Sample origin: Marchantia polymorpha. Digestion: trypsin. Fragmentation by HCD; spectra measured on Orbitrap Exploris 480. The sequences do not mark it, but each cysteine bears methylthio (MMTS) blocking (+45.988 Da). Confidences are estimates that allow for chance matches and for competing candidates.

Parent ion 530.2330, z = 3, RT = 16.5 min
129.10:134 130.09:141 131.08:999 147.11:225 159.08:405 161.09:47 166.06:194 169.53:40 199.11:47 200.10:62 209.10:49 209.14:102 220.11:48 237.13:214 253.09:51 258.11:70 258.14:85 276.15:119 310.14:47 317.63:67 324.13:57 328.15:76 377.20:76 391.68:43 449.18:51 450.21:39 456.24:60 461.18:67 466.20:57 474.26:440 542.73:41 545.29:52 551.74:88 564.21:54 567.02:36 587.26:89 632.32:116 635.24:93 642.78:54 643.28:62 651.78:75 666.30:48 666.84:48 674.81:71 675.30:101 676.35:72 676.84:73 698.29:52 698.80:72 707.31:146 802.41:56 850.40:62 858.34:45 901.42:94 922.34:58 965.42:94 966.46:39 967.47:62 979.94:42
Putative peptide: SAQEAHDAM[+15.9949]SAPTEK
ID confidence: 99%
Other candidates: none close
Modifications: oxidation on M9
Chemical formula: C63H101N19O27S
Error: -4.0 ppm
Share of listed intensity explained: 68%
Residues the ladder does not order: S1-A2, A8-M9
Fragment assignments:
y1-H2O	129.10
y1-NH3	130.09
a2	131.08
y1	147.11
b2	159.08
int PT	199.11
int AQ	200.10
int AH	209.10
int HD	253.09
int QE	258.11
y2-H2O	258.14
y2	276.15
int PTE-H2O	310.14
int AHD	324.13
int PTE	328.15
y3	377.20
y4-H2O	456.24
int QEAH	466.20
y4	474.26
y10-H2O^2	542.73
y5	545.29
y10^2	551.74
y11^2	587.26
y6	632.32
y12-H2O^2	642.78
y12-H2O^2+i	643.28
y12^2	651.78
y13-NH3^2	707.31
y8	850.40
y9-CH4SO	901.42
y9	965.42